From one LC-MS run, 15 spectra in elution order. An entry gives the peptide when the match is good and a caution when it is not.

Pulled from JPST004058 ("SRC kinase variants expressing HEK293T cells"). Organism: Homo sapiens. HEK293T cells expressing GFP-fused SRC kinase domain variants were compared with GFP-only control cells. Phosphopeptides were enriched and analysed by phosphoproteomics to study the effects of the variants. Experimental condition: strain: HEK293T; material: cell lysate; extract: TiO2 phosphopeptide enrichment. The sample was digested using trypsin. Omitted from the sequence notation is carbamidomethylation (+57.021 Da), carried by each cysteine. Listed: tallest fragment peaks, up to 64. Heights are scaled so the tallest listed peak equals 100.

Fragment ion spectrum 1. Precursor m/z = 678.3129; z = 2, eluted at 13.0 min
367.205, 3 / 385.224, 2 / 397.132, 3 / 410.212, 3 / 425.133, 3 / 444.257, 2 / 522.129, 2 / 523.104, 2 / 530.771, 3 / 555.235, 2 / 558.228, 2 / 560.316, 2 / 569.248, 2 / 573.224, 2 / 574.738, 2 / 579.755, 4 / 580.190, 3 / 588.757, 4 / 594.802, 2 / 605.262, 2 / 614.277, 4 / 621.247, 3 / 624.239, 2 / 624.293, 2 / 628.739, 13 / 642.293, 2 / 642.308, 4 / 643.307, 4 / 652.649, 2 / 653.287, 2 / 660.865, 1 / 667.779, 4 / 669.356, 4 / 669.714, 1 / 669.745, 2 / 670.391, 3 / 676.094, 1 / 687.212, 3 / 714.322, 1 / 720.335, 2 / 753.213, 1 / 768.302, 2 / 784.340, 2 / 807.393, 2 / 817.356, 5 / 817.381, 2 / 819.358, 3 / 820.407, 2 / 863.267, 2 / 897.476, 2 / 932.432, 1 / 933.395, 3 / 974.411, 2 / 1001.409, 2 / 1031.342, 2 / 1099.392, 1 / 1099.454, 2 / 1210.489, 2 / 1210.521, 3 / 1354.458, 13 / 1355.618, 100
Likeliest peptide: KQY(ph)TIPCHTK
Probability correct: 0.85
Bonds covered: 4 of 9
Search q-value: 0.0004
Precursor neutral mass: 1354.611 Da
Residues whose order the peaks leave open: K1-Q2, Y3-I5, P6-C7, H8-T9
What each peak is:
367.205: y3-H2O+
385.224: y3+
605.262: b9++
624.293: y5-H2O+
642.308: y5+
714.322: b5+
1099.454: y8+
1210.489: y9-NH3+
1355.618: precursor+

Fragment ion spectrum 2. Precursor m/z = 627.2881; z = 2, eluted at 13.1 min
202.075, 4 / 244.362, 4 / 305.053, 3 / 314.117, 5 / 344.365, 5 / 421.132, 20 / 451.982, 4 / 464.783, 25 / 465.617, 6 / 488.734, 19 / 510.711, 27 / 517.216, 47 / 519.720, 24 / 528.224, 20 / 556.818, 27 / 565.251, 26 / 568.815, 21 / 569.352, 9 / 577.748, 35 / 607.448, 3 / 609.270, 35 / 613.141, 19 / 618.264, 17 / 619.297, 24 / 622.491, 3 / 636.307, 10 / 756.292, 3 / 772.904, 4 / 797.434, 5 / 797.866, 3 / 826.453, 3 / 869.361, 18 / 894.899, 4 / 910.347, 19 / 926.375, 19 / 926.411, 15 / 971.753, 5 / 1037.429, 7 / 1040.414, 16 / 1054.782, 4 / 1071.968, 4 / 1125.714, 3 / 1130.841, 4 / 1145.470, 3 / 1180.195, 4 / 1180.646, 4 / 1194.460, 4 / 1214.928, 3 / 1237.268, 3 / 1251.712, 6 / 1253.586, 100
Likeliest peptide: VVEGNHTVY(ph)R
Probability correct: 0.99
Bonds covered: 6 of 9
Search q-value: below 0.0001
Precursor neutral mass: 1252.562 Da
Residues whose order the peaks leave open: N5-H6, V8-R10
What each peak is:
517.216: y3+
528.224: y8++
577.748: y9++
618.264: y4+
636.307: b6+
869.361: y6+
926.375: y7+
1037.429: y8-H2O+

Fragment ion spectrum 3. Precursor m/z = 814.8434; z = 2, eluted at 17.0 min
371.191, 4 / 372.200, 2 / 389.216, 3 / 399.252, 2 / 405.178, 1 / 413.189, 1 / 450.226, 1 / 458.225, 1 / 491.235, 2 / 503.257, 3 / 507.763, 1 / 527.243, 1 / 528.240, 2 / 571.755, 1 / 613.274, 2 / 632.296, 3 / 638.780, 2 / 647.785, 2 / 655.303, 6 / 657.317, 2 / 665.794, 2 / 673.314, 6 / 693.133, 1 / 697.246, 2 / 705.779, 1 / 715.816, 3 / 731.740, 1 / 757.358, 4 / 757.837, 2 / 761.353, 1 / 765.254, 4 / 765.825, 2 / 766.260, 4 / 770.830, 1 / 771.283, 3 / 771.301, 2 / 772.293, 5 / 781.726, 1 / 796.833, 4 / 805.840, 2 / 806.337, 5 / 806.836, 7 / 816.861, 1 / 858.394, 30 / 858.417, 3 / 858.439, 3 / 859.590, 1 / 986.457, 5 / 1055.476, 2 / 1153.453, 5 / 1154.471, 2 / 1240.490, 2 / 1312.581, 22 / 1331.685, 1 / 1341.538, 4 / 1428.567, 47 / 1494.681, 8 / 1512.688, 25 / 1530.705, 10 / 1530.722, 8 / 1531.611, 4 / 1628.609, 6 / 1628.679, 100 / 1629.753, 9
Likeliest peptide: TVSTSS(ph)QPEENVDR
Probability correct: 0.99
Bonds covered: 9 of 13
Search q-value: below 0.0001
Precursor neutral mass: 1627.672 Da
Residues whose order the peaks leave open: T1-V2, T4-S5, V12-R14
What each peak is:
371.191: b4-H2O+
389.216: y3+
458.225: b5-H2O+
503.257: y4+
528.240: y9-H3PO4++
571.755: y10-H3PO4++
632.296: y5+
665.794: y12-H3PO4++
673.314: b7-H3PO4+
705.779: y12-H2O++
761.353: y6+
771.301: b7+
805.840: precursor-H2O++
806.337: precursor-NH3++
806.836: precursor-NH3++ M+1
858.394: y7+
986.457: y8+
1055.476: y9-H3PO4+
1153.453: y9+
1240.490: b11+
1341.538: y11+
1428.567: y12+
1628.679: precursor+

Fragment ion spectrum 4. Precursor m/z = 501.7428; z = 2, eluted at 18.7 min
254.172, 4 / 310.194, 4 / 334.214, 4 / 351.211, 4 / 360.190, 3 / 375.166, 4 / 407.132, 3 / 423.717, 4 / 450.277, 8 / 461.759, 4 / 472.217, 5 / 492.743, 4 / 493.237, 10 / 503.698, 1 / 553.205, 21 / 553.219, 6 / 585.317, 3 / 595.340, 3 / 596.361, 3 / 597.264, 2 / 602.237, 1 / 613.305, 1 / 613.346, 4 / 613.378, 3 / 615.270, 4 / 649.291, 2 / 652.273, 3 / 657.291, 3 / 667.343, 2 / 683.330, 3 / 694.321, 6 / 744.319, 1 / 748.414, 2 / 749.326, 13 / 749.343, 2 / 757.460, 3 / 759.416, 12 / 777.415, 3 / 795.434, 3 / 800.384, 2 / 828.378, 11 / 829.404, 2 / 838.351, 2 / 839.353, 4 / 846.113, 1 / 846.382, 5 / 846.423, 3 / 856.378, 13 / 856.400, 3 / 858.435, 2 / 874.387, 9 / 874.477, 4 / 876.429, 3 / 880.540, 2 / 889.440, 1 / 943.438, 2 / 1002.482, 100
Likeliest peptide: RPPVYY(ph)K
Probability correct: 0.99
Bonds covered: 6 of 6
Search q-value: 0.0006
Precursor neutral mass: 1001.471 Da
Residues whose order the peaks leave open: none
What each peak is:
351.211: b3+
360.190: internal-PVY
375.166: y5++
450.277: b4+
492.743: precursor-H2O++
493.237: precursor-NH3++
553.205: y3+
595.340: b5-H2O+
613.346: b5+
652.273: y4+
749.326: y5+
828.378: a6+
838.351: b6-H2O+
839.353: b6-NH3+
846.382: y6+
856.378: b6+
1002.482: precursor+

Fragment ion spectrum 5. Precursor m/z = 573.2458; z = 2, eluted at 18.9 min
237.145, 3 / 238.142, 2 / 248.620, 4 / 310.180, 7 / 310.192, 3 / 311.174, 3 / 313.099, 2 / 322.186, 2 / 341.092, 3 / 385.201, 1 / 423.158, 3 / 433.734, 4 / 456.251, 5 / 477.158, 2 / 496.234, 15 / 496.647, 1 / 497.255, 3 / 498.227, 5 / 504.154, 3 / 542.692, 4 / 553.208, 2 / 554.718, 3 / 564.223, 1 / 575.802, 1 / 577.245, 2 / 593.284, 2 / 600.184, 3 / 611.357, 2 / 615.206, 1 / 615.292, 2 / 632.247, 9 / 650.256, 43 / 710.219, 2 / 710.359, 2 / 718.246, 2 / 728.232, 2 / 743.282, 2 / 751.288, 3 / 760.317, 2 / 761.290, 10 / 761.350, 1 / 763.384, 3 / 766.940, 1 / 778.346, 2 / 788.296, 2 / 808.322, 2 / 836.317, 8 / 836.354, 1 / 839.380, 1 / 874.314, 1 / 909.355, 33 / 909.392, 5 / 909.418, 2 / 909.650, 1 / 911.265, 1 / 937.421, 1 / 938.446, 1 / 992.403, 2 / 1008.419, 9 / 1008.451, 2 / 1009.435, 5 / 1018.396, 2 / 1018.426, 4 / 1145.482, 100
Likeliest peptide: HVMQPY(ph)YK
Probability correct: 0.98
Bonds covered: 5 of 7
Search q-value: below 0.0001
Precursor neutral mass: 1144.477 Da
Residues whose order the peaks leave open: M3-Q4, Y7-K8
What each peak is:
248.620: b4++
310.180: y2+
496.234: b4+
504.154: internal-PY(ph)Y
553.208: y3+
593.284: b5+
600.184: internal-MQPY(ph)
632.247: y4-H2O+
650.256: y4+
761.290: y5-NH3+
808.322: a6+
836.317: b6+
909.355: y6+
1008.419: y7+
1145.482: precursor+

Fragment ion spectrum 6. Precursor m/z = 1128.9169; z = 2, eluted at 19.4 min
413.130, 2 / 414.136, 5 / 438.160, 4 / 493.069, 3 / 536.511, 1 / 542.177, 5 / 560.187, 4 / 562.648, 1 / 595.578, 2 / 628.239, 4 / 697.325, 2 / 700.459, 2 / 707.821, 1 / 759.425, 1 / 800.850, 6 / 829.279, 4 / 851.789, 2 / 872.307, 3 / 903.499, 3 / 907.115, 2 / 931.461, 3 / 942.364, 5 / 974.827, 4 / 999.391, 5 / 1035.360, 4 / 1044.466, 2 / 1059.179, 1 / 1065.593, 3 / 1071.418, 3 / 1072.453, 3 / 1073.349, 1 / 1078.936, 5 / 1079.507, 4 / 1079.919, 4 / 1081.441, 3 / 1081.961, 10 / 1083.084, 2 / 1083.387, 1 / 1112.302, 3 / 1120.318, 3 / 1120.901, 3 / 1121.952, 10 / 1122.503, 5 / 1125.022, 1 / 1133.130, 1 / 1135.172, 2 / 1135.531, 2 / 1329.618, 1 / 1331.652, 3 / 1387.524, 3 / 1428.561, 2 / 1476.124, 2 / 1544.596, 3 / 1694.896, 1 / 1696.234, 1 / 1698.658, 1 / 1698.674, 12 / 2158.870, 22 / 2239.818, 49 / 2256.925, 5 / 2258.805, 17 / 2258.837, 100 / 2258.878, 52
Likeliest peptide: EDEGEPGDEGQLEDEGS(ph)QEK
Probability correct: 0.90
Bonds covered: 5 of 19
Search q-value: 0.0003
Precursor neutral mass: 2255.819 Da
Residues whose order the peaks leave open: E1-E3, G4-E5, P6-D8, E9-E13, D14-E15, G16-K20
What each peak is:
413.130: b4-H2O+
542.177: b5-H2O+
560.187: b5+
628.239: y5+
829.279: b8+
872.307: y7+
942.364: y17++
1428.561: y12+

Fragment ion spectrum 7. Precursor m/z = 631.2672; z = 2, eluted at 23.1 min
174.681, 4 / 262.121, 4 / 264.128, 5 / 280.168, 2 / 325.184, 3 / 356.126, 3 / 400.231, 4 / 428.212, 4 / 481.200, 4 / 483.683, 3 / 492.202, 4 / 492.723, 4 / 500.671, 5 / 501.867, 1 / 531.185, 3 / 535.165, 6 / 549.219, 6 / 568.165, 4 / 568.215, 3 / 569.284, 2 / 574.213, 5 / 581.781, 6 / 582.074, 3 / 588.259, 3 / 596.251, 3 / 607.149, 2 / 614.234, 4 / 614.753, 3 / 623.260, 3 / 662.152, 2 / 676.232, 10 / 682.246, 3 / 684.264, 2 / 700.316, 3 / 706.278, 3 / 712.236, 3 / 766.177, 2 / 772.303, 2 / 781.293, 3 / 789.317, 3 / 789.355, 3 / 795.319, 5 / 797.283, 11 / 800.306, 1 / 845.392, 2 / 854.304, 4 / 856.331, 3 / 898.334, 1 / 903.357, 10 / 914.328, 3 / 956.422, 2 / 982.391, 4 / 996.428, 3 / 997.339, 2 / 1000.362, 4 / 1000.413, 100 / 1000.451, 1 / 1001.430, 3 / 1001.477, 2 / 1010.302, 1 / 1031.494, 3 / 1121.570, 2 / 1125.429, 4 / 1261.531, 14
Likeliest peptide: FNPNLY(ph)NDGK
Probability correct: 0.90
Bonds covered: 4 of 9
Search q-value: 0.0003
Precursor neutral mass: 1260.520 Da
Residues whose order the peaks leave open: F1-N2, Y6-K10
What each peak is:
262.121: b2+
325.184: internal-PNL
492.202: y8-NH3++
549.219: y9-NH3++
568.215: internal-PNLY(ph)
676.232: y5+
789.317: y6+
797.283: internal-PNLY(ph)ND
903.357: y7+
1000.413: y8+

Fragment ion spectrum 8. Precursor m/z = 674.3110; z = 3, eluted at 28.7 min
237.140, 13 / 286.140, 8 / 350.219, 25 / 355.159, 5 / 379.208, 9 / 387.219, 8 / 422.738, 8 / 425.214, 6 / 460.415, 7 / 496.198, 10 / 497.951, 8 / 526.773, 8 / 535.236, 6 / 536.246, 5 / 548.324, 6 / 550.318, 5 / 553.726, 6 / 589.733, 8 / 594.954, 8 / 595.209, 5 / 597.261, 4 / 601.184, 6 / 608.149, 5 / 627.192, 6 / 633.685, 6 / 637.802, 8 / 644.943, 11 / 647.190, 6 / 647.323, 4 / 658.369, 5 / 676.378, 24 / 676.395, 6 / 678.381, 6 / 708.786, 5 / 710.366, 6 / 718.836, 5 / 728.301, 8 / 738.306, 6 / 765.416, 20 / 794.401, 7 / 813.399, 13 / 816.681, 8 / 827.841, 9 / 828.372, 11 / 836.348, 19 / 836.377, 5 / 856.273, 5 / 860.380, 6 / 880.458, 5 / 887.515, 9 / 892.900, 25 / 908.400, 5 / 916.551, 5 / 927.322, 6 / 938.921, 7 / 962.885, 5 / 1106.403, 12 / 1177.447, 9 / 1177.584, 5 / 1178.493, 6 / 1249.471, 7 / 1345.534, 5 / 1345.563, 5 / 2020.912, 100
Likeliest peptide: VHLPTQPAADTY(ph)SEFHK
Probability correct: 0.98
Bonds covered: 9 of 16
Precursor neutral mass: 2019.911 Da
Residues whose order the peaks leave open: V1-H2, P4-T5, T11-Y12, S13-K17
What each peak is:
350.219: b3+
355.159: internal-PAAD
387.219: b7++
422.738: b8++
496.198: y7++
548.324: b5+
647.323: y5+
658.369: b6-H2O+
676.378: b6+
728.301: y12-H2O++
827.841: y14-NH3++
836.348: y14++
860.380: b15-H2O++
892.900: y15++
1106.403: y8+
1177.447: y9+
1345.534: y11+
2020.912: precursor+

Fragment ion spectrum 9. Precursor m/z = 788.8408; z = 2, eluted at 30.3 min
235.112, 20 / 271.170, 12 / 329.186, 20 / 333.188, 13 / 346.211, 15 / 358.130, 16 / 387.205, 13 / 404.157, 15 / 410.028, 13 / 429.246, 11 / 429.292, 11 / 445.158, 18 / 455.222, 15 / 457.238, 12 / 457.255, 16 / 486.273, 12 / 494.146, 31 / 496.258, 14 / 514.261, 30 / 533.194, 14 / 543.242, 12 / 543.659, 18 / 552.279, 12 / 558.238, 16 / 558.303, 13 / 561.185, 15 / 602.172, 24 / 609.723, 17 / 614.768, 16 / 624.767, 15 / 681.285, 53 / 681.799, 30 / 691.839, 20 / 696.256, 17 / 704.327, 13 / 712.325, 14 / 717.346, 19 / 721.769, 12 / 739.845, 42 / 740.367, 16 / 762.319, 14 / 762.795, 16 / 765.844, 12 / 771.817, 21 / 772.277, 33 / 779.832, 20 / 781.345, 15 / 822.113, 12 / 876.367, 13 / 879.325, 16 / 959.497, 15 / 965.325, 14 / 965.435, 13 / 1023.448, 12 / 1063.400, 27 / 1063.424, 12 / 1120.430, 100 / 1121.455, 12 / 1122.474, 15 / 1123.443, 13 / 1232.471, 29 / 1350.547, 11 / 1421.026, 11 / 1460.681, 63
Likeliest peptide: SQLQGPSS(ph)SEYWK
Probability correct: 0.90
Bonds covered: 8 of 12
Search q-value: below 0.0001
Precursor neutral mass: 1575.667 Da
Residues whose order the peaks leave open: S1-Q2, P6-S7, S9-E10, W12-K13
What each peak is:
329.186: b3+
333.188: y2+
429.246: a4+
457.238: b4+
496.258: y3+
514.261: b5+
681.285: y11++
712.325: y5+
739.845: precursor-H3PO4++
779.832: precursor-H2O++
781.345: y6-H3PO4+
879.325: y6+
965.435: y8-H3PO4+
1063.400: b10-H2O+
1063.424: y8+
1120.430: y9+

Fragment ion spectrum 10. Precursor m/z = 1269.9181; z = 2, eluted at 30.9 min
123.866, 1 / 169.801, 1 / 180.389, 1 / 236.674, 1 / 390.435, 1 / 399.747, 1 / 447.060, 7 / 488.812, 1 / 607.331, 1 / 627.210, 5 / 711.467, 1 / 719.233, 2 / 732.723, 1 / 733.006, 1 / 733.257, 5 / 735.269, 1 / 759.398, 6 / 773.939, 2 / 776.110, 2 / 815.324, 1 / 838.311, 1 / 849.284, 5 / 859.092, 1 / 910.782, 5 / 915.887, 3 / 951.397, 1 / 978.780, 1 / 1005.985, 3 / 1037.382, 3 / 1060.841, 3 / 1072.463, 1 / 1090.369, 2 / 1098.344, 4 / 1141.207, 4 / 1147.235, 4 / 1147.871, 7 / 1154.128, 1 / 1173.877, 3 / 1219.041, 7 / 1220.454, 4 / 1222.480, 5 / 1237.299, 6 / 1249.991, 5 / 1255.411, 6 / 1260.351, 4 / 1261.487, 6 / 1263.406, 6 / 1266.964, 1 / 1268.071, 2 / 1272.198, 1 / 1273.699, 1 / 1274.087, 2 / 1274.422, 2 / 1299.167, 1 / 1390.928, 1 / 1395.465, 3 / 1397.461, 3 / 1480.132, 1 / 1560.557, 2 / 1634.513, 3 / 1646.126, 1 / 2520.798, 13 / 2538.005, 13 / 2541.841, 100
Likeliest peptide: GGMNDDEDFYDEDMGDGGGGSY(ph)R
Probability correct: 0.45
Lower-ranked matches: GGMNDDEDFYDEDMGDGGGGS(ph)YR [0.15]
These differ only in where the modification sits.
Precursor neutral mass: 2537.822 Da
What each peak is, assuming the first:
719.233: b7+
733.257: y7+
1090.369: y19++
1263.406: y12-NH3+
1395.465: y13+
1634.513: b14+

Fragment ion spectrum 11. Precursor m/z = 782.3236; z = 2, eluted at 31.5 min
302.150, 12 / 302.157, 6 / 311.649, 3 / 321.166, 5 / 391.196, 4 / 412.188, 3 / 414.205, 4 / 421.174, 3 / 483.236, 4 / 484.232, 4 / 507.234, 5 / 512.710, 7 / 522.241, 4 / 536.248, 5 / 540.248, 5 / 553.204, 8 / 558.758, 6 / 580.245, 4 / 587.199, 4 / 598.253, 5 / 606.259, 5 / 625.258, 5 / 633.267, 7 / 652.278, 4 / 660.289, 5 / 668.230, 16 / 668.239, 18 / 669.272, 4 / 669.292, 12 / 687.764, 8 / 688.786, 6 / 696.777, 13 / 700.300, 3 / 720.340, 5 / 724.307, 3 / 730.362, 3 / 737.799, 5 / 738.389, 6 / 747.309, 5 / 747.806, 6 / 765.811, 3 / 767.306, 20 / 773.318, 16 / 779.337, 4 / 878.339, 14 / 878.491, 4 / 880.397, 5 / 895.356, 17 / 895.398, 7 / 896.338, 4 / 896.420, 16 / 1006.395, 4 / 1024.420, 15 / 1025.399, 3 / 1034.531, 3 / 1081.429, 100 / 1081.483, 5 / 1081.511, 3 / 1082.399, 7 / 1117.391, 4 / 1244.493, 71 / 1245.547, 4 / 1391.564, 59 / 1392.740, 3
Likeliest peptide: ATFYGEQVDY(ph)YK
Probability correct: 0.70
Lower-ranked matches: ATFYGEQVDYY(ph)K [0.25]
These differ only in where the modification sits.
Precursor neutral mass: 1562.633 Da
What each peak is, assuming the first:
302.150: b3-H2O+
412.188: internal-TFY
512.710: y7++
522.241: b5-H2O+
540.248: b5+
553.204: y3+
668.230: y4+
669.292: b6+
737.799: y11-H2O++
767.306: y5+
773.318: precursor-H2O++
779.337: b7-H2O+
878.339: y6-NH3+
895.356: y6+
896.420: b8+
1006.395: y7-H2O+
1081.429: y8+
1244.493: y9+
1391.564: y10+

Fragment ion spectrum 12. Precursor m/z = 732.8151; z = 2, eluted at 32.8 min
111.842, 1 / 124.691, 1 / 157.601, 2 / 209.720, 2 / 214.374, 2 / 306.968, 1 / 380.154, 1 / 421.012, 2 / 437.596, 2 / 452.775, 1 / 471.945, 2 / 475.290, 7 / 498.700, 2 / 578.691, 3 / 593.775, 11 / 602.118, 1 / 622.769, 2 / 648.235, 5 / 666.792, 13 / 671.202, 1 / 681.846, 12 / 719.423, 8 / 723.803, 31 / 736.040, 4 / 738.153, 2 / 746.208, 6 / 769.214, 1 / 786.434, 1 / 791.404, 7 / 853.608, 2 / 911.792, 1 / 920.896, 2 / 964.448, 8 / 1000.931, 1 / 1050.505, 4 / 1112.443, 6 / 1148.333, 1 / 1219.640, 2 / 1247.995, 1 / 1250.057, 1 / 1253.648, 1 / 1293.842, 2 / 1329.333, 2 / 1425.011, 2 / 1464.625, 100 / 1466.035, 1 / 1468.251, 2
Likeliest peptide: DYHSY(ph)MLQISK
Probability correct: 0.55
Lower-ranked matches: DYHS(ph)YMLQISK [0.25]; DY(ph)HSYMLQISK [0.05]
These differ only in where the modification sits.
Precursor neutral mass: 1463.616 Da
What each peak is, assuming the first:
475.290: y4+
593.775: y9++
666.792: y10-NH3++
719.423: y6+
723.803: precursor-H2O++
746.208: b5+
1464.625: precursor+

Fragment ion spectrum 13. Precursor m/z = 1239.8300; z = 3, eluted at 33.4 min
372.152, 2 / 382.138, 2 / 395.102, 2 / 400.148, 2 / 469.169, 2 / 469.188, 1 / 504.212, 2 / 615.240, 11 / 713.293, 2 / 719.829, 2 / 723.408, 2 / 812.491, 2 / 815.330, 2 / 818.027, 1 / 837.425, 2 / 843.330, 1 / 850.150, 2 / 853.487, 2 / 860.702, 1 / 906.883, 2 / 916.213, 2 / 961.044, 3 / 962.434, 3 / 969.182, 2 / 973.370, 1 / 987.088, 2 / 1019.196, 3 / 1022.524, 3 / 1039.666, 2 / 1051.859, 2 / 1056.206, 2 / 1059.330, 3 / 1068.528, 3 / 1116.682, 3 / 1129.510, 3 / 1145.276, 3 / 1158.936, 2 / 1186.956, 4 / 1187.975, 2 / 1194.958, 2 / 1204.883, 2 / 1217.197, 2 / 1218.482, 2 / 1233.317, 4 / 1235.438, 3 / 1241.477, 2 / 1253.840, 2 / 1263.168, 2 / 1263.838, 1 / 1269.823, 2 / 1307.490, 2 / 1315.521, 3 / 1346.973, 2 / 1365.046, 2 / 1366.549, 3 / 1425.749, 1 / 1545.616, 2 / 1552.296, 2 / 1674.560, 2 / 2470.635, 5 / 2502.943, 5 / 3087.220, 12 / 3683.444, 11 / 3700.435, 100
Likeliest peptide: QGSGSSQPMEVQEGY(ph)GFGSGDDPY(ph)SSAEPHVSGVK
Probability correct: 0.25
Lower-ranked matches: QGSGSSQPMEVQEGYGFGSGDDPY(ph)SS(ph)AEPHVSGVK [0.05]
These differ only in where the modification sits.
Precursor neutral mass: 3716.468 Da
What each peak is, assuming the first:
400.148: b5-NH3+
504.212: b6+
615.240: b7-NH3+
723.408: y7+
843.330: b9-NH3+
1186.956: y22++
1315.521: y24++
1365.046: y25++

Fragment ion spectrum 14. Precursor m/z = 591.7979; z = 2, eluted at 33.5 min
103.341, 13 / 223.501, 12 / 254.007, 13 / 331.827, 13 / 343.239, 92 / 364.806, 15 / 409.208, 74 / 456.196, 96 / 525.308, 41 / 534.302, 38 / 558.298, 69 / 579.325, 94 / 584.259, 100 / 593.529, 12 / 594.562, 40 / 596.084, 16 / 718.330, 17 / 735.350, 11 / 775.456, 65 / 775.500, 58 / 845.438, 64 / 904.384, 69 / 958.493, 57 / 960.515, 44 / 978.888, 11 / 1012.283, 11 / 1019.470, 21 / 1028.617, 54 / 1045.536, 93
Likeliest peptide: HSLLQTLY(ph)K
Probability correct: 0.90
Bonds covered: 3 of 8
Precursor neutral mass: 1181.581 Da
Residues whose order the peaks leave open: L3-Q5, T6-K9
What each peak is:
579.325: b5+
775.456: b7-H2O+
958.493: y7+
1019.470: b8-NH3+
1045.536: y8+

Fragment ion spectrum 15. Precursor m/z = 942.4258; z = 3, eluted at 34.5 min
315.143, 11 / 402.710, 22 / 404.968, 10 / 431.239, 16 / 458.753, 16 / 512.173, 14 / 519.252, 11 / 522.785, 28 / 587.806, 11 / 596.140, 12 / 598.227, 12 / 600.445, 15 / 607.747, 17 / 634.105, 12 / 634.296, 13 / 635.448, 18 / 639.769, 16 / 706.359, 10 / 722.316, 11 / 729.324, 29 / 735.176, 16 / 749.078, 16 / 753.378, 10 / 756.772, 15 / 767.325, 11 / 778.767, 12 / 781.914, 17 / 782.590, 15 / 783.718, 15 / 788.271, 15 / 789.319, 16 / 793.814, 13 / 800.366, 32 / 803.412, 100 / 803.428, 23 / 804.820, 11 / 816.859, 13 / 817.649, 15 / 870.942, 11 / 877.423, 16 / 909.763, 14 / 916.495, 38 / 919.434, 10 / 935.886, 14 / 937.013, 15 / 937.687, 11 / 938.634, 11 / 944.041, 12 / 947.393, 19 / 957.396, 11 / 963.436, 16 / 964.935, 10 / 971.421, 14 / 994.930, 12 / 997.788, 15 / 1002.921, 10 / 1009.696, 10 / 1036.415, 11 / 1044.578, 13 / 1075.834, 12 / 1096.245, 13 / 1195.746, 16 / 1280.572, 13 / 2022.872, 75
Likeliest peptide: EVEEELATSGGQS(ph)PTGEQIPQFQQR
Probability correct: 0.65
Lower-ranked matches: EVEEELATSGGQSPT(ph)GEQIPQFQQR [0.15]
These differ only in where the modification sits.
Precursor neutral mass: 2824.256 Da
What each peak is, assuming the first:
431.239: y3+
458.753: y7++
522.785: y8++
598.227: b5-H2O+
706.359: y5+
729.324: b6+
800.366: b7+
803.412: y6+
909.763: precursor-H3PO4+++
916.495: y7+
1044.578: y8+
2022.872: b19+